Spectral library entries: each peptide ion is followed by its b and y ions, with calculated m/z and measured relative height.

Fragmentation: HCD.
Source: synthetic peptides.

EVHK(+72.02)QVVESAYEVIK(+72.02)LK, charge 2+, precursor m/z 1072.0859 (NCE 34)
147.1128 <34> [y1] 229.1183 <23> [b2] 260.1969 <42> [y2] 366.1772 <100> [b3]
460.3130 <93> [y3] 566.2933 <50> [b4] 573.3970 <30> [y4] 671.8355 <12> [b11++]
672.4655 <15> [y5] 694.3519 <44> [b5] 793.4203 <38> [b6] 892.4887 <18> [b7]
1021.5313 <22> [b8] 1350.7515 <21> [y11]

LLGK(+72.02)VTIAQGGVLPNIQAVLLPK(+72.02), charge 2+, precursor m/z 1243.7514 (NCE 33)
219.1339 <22> [y1] 284.1969 <4> [b3] 316.1867 <100> [y2] 429.2708 <10> [y3]
583.3813 <6> [b5] 1209.7201 <5> [b12] 1322.8042 <5> [b13]

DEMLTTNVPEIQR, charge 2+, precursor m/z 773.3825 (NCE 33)
175.1190 <56> [y1] 245.0768 <89> [b2] 303.1775 <8> [y2] 376.1173 <38> [b3]
416.2616 <8> [y3] 489.2014 <5> [b4] 642.3569 <100> [y5] 741.4254 <17> [y6]
855.4683 <27> [y7] 956.5160 <51> [y8] 1057.5636 <92> [y9] 1170.6477 <20> [y10]

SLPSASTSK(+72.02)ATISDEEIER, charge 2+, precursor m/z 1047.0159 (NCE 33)
175.1190 <43> [y1] 201.1234 <9> [b2] 304.1616 <13> [y2] 675.3308 <35> [y5]
790.3577 <12> [y6] 877.3898 <75> [y7] 946.9578 <42> [y17++] 990.4738 <48> [y8]
1091.5215 <73> [y9] 1162.5586 <100> [y10] 1362.6747 <43> [y11] 1449.7068 <57> [y12]
1550.7544 <27> [y13] 1637.7865 <46> [y14] 1708.8236 <18> [y15] 1795.8556 <12> [y16]

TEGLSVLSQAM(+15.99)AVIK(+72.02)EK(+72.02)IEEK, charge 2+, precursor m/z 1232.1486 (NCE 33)
147.1128 <31> [y1] 231.0975 <48> [b2] 276.1554 <22> [y2] 288.1190 <100> [b3]
401.2031 <13> [b4] 405.1980 <20> [y3] 488.2351 <15> [b5] 518.2820 <37> [y4]
587.3035 <12> [b6] 700.3876 <13> [b7] 718.3981 <45> [y5] 847.4407 <61> [y6]
1047.5569 <73> [y7] 1160.6409 <71> [y8] 1259.7094 <28> [y9] 1330.7465 <30> [y10]
1477.7819 <21> [y11] 1548.8190 <20> [y12] 1763.9095 <23> [y14]

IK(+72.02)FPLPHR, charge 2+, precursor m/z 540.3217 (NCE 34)
175.1190 <26> [y1] 310.1874 <3> [y5++] 312.1779 <5> [y2] 314.2074 <47> [b2]
383.7216 <3> [y6++] 409.2306 <20> [y3] 461.2758 <8> [b3] 483.7796 <1> [y7++]
522.3147 <5> [y4] 619.3674 <100> [y5] 766.4359 <96> [y6] 966.5519 <14> [y7]